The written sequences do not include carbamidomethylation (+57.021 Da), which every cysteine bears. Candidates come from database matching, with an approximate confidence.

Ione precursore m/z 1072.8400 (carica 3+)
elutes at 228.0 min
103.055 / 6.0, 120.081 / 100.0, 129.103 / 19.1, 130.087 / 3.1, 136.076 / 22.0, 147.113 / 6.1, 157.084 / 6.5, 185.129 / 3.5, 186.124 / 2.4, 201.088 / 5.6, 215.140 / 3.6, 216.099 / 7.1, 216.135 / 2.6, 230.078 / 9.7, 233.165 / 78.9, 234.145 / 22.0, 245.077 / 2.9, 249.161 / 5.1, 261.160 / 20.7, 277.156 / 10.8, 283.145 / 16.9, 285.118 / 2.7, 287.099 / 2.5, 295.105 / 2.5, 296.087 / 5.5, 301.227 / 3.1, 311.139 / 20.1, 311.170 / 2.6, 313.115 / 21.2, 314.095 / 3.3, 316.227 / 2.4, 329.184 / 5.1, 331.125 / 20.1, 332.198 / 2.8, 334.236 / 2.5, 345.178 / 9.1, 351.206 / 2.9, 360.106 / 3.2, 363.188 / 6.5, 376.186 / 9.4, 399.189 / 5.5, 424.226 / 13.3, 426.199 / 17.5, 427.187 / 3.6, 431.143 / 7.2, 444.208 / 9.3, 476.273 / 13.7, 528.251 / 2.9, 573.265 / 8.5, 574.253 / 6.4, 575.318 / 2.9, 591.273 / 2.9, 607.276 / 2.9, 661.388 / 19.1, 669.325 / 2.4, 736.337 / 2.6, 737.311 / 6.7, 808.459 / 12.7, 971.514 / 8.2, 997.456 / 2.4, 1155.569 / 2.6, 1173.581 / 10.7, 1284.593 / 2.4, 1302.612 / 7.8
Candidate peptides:
* FIDNTLYFIAEDDENLESDYFGKLESK as its M+1 isotope (good)
Backbone bonds with an ion: 12 of 26
From protein: Interleukin-18 (IL18, Q14116)
Species: Homo sapiens
Neutral mass: 3215.498 Da (M+1 peak)
Fragment annotation: imm F = 120.081, y_1-H2O = 129.103, y_1-NH3 = 130.087, imm Y = 136.076, y_1 = 147.113, internal-IA = 185.129, internal-GK = 186.124, internal-AE = 201.088, internal-TL = 215.140, internal-NT = 216.099, y_2-H2O = 216.135, internal-DN = 230.078, a_2 = 233.165, y_2 = 234.145, internal-ED = 245.077, internal-LY-CO = 249.161, b_2 = 261.160, internal-LY = 277.156, internal-YF-CO = 283.145, internal-YF = 311.139, internal-NTL-H2O = 311.170, internal-DNT-H2O = 313.115, internal-NTL = 329.184, internal-DNT = 331.125, internal-FIA = 332.198, y_3-H2O = 345.178, internal-EDD = 360.106, y_3 = 363.188, b_3 = 376.186, internal-LYF = 424.226, internal-AEDD = 431.143, internal-IDNT = 444.208, y_4 = 476.273, b_5-H2O = 573.265, b_5-NH3 = 574.253, b_5 = 591.273, y_6 = 661.388, y_7 = 808.459, y_8 = 971.514, y_10-H2O = 1155.569, y_10 = 1173.581, y_11 = 1302.612

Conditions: Species: Homo sapiens. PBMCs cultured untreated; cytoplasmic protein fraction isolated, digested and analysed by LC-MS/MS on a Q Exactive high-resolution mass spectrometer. Digestion was done with trypsin. Fragmentation: HCD.